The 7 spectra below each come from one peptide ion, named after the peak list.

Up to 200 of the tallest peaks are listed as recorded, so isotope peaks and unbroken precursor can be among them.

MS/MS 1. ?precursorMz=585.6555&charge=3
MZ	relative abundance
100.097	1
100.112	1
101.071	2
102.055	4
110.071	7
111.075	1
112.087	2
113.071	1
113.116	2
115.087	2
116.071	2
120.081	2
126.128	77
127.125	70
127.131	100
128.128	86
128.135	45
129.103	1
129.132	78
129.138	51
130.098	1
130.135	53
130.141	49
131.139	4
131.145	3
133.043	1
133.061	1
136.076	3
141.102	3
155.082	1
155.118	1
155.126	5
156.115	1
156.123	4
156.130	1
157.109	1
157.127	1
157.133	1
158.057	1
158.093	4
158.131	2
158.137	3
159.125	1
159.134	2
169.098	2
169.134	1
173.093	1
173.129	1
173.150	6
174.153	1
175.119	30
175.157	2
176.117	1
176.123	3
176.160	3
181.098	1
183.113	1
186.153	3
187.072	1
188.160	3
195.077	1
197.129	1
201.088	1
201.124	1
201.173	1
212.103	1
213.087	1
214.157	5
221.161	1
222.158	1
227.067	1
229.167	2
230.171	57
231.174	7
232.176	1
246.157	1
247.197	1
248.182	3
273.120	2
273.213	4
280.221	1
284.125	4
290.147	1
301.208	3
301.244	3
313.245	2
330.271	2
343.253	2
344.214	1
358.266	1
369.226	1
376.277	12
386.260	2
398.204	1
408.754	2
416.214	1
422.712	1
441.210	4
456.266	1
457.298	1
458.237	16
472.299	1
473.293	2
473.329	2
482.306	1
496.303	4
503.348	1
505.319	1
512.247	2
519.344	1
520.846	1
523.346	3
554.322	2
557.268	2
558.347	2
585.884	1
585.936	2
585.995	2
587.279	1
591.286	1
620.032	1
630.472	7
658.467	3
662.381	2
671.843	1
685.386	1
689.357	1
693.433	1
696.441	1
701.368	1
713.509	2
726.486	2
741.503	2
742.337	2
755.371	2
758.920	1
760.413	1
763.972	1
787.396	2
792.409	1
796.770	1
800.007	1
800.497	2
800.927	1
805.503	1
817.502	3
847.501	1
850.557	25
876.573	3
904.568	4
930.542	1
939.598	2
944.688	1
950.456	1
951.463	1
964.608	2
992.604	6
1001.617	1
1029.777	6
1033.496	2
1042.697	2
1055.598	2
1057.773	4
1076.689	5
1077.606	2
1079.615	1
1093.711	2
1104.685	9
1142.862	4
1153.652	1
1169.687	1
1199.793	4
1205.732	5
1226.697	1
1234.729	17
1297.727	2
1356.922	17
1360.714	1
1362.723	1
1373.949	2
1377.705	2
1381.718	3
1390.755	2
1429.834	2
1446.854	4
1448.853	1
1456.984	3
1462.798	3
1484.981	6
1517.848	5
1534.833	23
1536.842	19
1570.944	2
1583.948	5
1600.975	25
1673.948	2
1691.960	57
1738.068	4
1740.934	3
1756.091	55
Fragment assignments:
mz,ion
175.119,y1 +R
290.147,y2 +D
181.098,y3²⁺ +A
458.237,y4 +P
587.279,y5 +E
787.396,y7 +SI
950.456,y8 +Y
301.208,b1 +[+229.1629]-A
658.467,b2 +K[+229.1629]
805.503,b3 +M[+15.9949]
1055.598,b5 +YS
1297.727,b7 +IE
157.109,y1-H2O
158.093,y1-NH3
273.120,y2-NH3
441.210,y4-NH3
1033.496,y9-CH4SO
1390.755,y10-CH4SO
741.503,b3-CH4SO
904.568,b4-CH4SO
1104.685,b6-CH4SO
273.213,a1
630.472,a2
102.055,E immonium
112.087,R-NH3 immonium
136.076,Y immonium
230.171,whole tag
126.128,reporter
127.125,reporter
127.131,reporter
128.128,reporter
128.135,reporter
129.132,reporter
129.138,reporter
130.135,reporter
130.141,reporter
131.139,reporter
131.145,reporter
176.123,y1 13C
231.174,whole tag 13C
232.176,whole tag 13C2
951.463,y8 13C
Top candidate: [+229.1629]-AK[+229.1629]M[+15.9949]YSIEPADR
Confidence: 90%
Bonds covered: 10 of 10
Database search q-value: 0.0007

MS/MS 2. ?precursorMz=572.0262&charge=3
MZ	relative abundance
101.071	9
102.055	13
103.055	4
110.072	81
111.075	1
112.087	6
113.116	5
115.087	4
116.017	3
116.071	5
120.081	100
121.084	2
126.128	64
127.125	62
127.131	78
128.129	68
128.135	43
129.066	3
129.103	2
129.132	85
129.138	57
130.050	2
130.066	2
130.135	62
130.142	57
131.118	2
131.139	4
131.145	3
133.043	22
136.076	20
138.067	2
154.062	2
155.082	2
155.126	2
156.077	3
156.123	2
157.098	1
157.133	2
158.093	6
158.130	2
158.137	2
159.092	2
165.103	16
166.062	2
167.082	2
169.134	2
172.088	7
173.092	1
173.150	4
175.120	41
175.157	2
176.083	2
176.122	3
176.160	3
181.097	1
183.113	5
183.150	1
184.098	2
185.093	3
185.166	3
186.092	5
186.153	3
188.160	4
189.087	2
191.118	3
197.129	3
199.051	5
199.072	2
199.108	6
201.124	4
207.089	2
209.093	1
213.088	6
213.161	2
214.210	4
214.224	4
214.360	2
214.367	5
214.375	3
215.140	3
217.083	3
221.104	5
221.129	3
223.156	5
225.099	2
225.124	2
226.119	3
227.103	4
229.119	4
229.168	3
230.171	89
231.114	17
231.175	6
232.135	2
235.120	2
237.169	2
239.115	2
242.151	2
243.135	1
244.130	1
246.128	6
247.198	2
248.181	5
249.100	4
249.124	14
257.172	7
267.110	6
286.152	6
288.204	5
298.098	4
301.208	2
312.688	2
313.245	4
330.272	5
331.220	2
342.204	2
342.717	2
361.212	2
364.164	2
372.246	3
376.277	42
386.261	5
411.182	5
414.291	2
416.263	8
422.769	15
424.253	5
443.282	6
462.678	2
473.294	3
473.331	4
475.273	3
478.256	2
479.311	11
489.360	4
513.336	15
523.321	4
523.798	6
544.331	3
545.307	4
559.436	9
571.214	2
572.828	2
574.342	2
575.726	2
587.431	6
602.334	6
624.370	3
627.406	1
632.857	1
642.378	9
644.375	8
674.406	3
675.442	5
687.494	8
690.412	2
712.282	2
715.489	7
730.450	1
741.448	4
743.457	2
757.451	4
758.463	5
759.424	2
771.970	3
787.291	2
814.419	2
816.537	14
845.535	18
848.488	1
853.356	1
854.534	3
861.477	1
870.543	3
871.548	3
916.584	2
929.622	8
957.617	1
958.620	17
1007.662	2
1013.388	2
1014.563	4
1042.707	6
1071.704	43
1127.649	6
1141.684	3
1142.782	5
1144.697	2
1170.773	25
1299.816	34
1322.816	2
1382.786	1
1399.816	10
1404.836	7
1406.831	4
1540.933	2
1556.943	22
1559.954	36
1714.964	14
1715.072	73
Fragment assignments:
mz,ion
175.120,y1 +R
416.263,y3 +IQ
545.307,y4 +E
644.375,y5 +V
870.543,y7 +LL
1127.649,y9 +QE
587.431,b1 +[+229.1629]-K[+229.1629]
715.489,b2 +Q
422.769,b3²⁺ +E
957.617,b4 +L
479.311,b4²⁺
158.093,y1-NH3
286.152,y2-NH3
559.436,a1
687.494,a2
816.537,a3
929.622,a4
101.071,Q immonium
102.055,E immonium
112.087,R-NH3 immonium
230.171,whole tag
126.128,reporter
127.125,reporter
127.131,reporter
128.129,reporter
128.135,reporter
129.132,reporter
129.138,reporter
130.135,reporter
130.142,reporter
131.139,reporter
131.145,reporter
176.122,y1 13C
231.175,whole tag 13C
871.548,y7 13C
Top candidate: [+229.1629]-K[+229.1629]QELLVEIQR
Confidence: 90%
Bonds covered: 8 of 9
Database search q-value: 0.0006

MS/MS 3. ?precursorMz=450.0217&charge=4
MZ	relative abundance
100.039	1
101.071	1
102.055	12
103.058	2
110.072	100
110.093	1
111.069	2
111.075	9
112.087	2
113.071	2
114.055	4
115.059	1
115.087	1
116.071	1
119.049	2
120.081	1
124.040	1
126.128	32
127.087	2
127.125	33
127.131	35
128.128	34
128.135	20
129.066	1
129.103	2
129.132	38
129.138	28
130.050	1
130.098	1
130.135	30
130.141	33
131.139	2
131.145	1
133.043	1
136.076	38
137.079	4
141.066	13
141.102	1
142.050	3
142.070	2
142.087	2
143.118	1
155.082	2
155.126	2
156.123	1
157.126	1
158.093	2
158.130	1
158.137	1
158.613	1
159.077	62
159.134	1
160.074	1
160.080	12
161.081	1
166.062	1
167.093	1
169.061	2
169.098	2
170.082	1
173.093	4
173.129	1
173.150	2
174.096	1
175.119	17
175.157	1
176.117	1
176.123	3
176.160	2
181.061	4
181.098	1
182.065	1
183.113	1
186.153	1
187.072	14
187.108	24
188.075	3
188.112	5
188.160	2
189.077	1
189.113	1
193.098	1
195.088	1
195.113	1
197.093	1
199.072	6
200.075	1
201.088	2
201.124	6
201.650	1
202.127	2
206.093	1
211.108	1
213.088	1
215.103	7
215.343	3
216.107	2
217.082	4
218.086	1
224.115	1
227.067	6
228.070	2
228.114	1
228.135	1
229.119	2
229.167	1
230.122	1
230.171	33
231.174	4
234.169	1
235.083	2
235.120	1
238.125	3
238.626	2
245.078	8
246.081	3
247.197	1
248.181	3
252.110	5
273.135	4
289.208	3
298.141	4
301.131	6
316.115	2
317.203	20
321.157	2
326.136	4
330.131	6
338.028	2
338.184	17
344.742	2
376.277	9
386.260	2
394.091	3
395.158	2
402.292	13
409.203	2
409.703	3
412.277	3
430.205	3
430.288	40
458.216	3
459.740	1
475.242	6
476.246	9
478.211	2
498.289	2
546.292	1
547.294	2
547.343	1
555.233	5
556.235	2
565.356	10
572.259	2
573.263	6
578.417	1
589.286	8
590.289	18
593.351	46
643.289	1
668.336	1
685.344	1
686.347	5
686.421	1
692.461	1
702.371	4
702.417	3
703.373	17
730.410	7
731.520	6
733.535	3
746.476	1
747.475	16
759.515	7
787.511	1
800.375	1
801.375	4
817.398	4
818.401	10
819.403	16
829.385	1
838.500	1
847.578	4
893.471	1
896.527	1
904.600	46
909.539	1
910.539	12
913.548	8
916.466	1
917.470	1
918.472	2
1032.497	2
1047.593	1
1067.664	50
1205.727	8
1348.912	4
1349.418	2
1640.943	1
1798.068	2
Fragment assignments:
mz,ion
376.277,y1 +K[+229.1629]
733.535,y2 +K[+229.1629]
847.578,y3 +N
904.600,y4 +G
1067.664,y5 +Y
317.203,b1 +[+229.1629]-S
430.288,b2 +I
593.351,b3 +Y
730.410,b4 +H
893.471,b5 +Y
412.277,b2-H2O
289.208,a1
402.292,a2
565.356,a3
702.417,a4
273.135,YH-CO internal
301.131,YH internal
110.072,H immonium
136.076,Y immonium
230.171,whole tag
126.128,reporter
127.125,reporter
127.131,reporter
128.128,reporter
128.135,reporter
129.132,reporter
129.138,reporter
130.135,reporter
130.141,reporter
131.139,reporter
131.145,reporter
111.075,H immonium 13C
137.079,Y immonium 13C
231.174,whole tag 13C
Top candidate: [+229.1629]-SIYHYGNK[+229.1629]K[+229.1629]
Confidence: 99%
Bonds covered: 8 of 8
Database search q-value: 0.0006

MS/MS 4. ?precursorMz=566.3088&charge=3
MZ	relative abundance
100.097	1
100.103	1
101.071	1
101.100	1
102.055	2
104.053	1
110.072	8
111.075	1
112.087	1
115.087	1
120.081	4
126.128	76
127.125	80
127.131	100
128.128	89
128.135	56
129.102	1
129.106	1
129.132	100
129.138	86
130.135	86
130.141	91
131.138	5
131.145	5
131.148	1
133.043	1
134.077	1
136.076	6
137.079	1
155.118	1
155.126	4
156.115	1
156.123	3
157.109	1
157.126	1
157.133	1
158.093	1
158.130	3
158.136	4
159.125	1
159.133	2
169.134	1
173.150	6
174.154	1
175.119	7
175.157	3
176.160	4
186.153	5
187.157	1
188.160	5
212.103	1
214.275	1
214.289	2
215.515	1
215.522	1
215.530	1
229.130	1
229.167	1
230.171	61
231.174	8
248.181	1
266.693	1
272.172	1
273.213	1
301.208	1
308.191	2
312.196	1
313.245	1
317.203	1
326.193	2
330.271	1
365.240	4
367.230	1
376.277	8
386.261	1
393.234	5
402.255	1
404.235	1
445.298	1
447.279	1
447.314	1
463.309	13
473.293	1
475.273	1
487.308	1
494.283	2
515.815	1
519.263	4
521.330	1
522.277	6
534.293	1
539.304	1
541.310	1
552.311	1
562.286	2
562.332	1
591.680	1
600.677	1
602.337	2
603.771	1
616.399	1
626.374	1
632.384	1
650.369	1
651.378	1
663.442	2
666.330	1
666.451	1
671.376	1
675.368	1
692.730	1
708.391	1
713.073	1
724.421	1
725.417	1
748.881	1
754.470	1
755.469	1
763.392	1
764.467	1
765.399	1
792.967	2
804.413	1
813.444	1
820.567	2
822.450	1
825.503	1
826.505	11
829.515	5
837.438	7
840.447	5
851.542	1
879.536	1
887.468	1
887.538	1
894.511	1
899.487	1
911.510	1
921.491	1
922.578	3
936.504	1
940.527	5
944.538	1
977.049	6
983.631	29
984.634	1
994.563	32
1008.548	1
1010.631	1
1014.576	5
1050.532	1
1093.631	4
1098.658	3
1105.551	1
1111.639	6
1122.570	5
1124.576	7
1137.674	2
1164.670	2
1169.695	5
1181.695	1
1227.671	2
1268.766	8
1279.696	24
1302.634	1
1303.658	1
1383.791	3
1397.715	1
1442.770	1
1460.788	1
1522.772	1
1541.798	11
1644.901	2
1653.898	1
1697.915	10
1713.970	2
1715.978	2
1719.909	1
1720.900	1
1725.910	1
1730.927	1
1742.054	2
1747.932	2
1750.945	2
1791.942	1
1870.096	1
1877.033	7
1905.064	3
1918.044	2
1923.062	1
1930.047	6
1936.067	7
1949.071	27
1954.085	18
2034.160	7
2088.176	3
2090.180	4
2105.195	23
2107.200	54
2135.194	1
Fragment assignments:
mz,ion
175.119,y1 +R
266.693,y2²⁺ +K[+229.1629]
764.467,y4 +MT
301.208,b1 +[+229.1629]-A
402.255,b2 +T
562.286,b3 +C[+57.0215]
675.368,b4 +L
804.413,b5 +E
157.109,y1-H2O
158.093,y1-NH3
616.399,y3-NH3
273.213,a1
534.293,a3
102.055,E immonium
104.053,M immonium
112.087,R-NH3 immonium
133.043,C(cam) immonium
230.171,whole tag
126.128,reporter
127.125,reporter
127.131,reporter
128.128,reporter
128.135,reporter
129.132,reporter
129.138,reporter
130.135,reporter
130.141,reporter
131.138,reporter
131.145,reporter
131.148,reporter
231.174,whole tag 13C
Top candidate: [+229.1629]-ATC[+57.0215]LEEMTK[+229.1629]R
Confidence: 90%
Bonds covered: 8 of 9
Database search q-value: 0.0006

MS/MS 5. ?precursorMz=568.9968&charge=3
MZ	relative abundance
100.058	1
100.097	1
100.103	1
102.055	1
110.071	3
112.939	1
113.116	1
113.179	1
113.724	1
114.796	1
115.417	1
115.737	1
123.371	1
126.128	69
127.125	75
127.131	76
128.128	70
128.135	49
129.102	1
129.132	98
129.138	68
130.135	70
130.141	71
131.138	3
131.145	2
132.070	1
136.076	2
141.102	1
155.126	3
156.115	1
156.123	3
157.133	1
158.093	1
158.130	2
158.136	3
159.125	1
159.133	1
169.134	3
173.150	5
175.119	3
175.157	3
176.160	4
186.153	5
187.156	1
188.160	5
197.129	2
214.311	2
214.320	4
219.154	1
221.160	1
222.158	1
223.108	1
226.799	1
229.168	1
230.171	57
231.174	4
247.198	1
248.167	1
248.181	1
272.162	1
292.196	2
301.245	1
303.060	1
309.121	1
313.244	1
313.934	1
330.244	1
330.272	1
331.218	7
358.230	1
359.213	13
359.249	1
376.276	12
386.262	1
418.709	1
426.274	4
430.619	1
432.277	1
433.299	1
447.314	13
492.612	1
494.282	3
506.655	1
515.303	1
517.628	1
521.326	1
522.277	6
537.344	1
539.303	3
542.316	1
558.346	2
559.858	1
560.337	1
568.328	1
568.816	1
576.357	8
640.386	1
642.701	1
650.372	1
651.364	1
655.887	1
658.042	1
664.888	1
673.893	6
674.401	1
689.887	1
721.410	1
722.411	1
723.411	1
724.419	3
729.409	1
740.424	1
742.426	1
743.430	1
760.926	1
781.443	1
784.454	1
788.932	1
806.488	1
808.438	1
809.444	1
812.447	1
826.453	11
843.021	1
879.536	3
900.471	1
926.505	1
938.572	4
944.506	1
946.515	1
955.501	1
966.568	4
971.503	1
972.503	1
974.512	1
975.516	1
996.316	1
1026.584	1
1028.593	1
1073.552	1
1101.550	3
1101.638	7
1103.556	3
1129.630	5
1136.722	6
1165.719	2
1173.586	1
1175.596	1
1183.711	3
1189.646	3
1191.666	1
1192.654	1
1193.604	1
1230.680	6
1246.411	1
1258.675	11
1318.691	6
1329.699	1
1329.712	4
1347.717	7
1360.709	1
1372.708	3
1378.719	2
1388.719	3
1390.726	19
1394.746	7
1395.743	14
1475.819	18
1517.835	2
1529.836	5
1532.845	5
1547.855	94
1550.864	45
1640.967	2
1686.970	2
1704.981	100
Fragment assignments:
mz,ion
376.276,y1 +K[+229.1629]
447.314,y2 +A
576.357,y3 +E
826.453,y5 +SY
1183.711,y6 +K[+229.1629]
673.893,y7²⁺ +Y
359.213,b1 +[+229.1629]-E
522.277,b2 +Y
879.536,b3 +K[+229.1629]
966.568,b4 +S
1129.630,b5 +Y
1258.675,b6 +E
1329.712,b7 +A
359.249,y1-NH3
558.346,y3-H2O
721.410,y4-H2O
808.438,y5-H2O
664.888,y7-H2O²⁺
331.218,a1
494.282,a2
938.572,a4
1101.638,a5
1230.680,a6
1704.981,precursor
102.055,E immonium
136.076,Y immonium
230.171,whole tag
126.128,reporter
127.125,reporter
127.131,reporter
128.128,reporter
128.135,reporter
129.132,reporter
129.138,reporter
130.135,reporter
130.141,reporter
131.138,reporter
131.145,reporter
231.174,whole tag 13C
Top candidate: [+229.1629]-EYK[+229.1629]SYEAK[+229.1629]
Confidence: 99%
Bonds covered: 7 of 7
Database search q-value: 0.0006

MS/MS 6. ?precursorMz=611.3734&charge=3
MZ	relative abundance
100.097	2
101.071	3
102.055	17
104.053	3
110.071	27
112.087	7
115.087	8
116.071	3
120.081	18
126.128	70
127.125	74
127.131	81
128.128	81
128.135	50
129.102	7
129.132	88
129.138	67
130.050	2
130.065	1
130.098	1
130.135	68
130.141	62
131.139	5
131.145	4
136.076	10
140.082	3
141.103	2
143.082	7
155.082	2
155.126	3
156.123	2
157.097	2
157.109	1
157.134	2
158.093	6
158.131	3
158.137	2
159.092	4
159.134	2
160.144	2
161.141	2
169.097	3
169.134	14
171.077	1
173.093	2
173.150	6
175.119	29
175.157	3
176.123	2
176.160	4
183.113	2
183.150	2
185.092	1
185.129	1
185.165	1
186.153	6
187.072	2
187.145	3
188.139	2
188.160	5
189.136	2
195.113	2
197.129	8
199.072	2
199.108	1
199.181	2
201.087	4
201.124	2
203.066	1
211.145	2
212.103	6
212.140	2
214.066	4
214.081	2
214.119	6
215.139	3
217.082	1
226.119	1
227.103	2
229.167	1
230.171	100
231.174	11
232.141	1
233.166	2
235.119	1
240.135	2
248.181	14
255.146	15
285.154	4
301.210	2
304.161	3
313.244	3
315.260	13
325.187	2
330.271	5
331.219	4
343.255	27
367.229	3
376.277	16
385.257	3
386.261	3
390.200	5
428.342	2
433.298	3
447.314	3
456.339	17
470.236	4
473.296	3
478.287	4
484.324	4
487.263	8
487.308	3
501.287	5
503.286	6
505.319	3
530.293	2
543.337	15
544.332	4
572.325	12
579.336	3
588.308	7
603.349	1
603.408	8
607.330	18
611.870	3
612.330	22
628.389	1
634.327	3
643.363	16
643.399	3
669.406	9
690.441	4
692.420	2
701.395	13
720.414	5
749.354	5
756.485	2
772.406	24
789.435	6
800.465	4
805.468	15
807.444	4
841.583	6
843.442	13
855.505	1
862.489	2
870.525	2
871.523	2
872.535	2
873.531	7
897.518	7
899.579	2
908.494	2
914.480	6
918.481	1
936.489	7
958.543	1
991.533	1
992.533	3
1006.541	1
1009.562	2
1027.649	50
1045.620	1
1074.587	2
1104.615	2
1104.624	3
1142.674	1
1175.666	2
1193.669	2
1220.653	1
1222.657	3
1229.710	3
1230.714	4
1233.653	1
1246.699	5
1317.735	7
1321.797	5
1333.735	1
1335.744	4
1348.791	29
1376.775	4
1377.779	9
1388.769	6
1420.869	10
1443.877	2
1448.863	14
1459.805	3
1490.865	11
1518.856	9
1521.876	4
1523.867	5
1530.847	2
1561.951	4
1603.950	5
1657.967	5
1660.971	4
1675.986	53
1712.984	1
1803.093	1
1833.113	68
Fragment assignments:
mz,ion
175.119,y1 +R
385.257,y3 +IP
484.324,y4 +V
841.583,y5 +K[+229.1629]
1027.649,y7 +GE
1142.674,y8 +D
1229.710,y9 +S
1376.775,y10 +F
343.255,b1 +[+229.1629]-L
456.339,b2 +L
603.408,b3 +F
690.441,b4 +S
805.468,b5 +D
862.489,b6 +G
991.533,b7 +E
1348.791,b8 +K[+229.1629]
157.109,y1-H2O
158.093,y1-NH3
255.146,y2-NH3
505.319,y7-H2O²⁺
315.260,a1
428.342,a2
544.332,GEK[+229.1629] internal
643.399,GEK[+229.1629]V internal
102.055,E immonium
112.087,R-NH3 immonium
120.081,F immonium
230.171,whole tag
126.128,reporter
127.125,reporter
127.131,reporter
128.128,reporter
128.135,reporter
129.132,reporter
129.138,reporter
130.135,reporter
130.141,reporter
131.139,reporter
131.145,reporter
176.123,y1 13C
231.174,whole tag 13C
1230.714,y9 13C
Top candidate: [+229.1629]-LLFSDGEK[+229.1629]VIPR
Confidence: 99%
Bonds covered: 10 of 11
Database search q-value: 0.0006

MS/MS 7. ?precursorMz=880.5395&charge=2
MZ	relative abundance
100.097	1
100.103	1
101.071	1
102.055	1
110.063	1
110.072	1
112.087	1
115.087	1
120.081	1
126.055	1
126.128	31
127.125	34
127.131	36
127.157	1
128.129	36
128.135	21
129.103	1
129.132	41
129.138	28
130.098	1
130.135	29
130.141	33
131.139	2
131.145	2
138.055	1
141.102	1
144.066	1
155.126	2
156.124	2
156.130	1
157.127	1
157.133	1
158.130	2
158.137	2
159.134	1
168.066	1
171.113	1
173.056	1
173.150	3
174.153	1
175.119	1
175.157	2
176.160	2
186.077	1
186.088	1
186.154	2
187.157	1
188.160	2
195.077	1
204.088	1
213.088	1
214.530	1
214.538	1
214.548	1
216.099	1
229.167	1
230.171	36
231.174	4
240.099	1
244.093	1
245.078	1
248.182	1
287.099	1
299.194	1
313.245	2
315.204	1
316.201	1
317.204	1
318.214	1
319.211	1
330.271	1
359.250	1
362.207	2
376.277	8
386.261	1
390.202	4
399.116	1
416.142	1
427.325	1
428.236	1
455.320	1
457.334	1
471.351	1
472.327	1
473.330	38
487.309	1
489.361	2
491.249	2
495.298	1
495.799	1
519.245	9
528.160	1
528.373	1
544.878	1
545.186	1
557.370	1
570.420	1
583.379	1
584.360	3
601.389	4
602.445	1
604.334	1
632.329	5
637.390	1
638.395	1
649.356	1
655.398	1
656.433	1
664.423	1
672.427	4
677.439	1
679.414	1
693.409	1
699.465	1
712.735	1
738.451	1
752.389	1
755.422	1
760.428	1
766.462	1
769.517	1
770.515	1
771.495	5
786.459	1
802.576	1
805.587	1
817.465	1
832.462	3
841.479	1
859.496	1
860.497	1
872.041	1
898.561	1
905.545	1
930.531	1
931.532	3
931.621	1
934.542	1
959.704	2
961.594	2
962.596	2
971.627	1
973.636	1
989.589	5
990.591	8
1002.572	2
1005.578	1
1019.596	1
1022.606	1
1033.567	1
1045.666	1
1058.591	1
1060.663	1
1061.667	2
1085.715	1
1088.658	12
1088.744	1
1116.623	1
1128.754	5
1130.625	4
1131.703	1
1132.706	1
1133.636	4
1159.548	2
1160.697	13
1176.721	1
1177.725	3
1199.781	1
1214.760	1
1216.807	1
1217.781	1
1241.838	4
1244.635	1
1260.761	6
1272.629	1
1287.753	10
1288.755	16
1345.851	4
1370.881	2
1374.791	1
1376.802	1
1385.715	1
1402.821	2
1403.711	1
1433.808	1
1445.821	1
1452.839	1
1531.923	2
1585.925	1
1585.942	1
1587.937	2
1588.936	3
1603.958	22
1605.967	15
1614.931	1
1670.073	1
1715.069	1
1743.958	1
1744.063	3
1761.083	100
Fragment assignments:
mz,ion
376.277,y1 +K[+229.1629]
473.330,y2 +P
601.389,y3 +Q
672.427,y4 +A
771.495,y5 +V
1128.754,y6 +K[+229.1629]
1241.838,y7 +I
1370.881,y8 +E
390.202,b1 +[+229.1629]-C[+57.0215]
519.245,b2 +E
632.329,b3 +I
989.589,b4 +K[+229.1629]
495.298,b4²⁺
1088.658,b5 +V
1287.753,b7 +AQ
359.250,y1-NH3
455.320,y2-H2O
583.379,y3-H2O
584.360,y3-NH3
655.398,y4-NH3
362.207,a1
491.249,a2
604.334,a3
961.594,a4
1060.663,a5
528.373,K[+229.1629]VA internal
570.420,IK[+229.1629]V internal
656.433,K[+229.1629]VAQ internal
699.465,EIK[+229.1629]V internal
101.071,Q immonium
102.055,E immonium
230.171,whole tag
126.128,reporter
127.125,reporter
127.131,reporter
128.129,reporter
128.135,reporter
129.132,reporter
129.138,reporter
130.135,reporter
130.141,reporter
131.139,reporter
131.145,reporter
231.174,whole tag 13C
495.799,b4²⁺ 13C
962.596,a4 13C
1288.755,b7 13C
Top candidate: [+229.1629]-C[+57.0215]EIK[+229.1629]VAQPK[+229.1629]
Confidence: 99%
Bonds covered: 8 of 8
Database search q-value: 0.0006

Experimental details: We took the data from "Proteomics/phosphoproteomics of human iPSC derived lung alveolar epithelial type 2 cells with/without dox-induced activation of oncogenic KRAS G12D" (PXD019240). Material from Homo sapiens was analysed. The proteins had been digested by trypsin. Instrument used: Q Exactive HF-X. Fragment peaks have been charge-reduced to 1+ wherever their charge could be determined.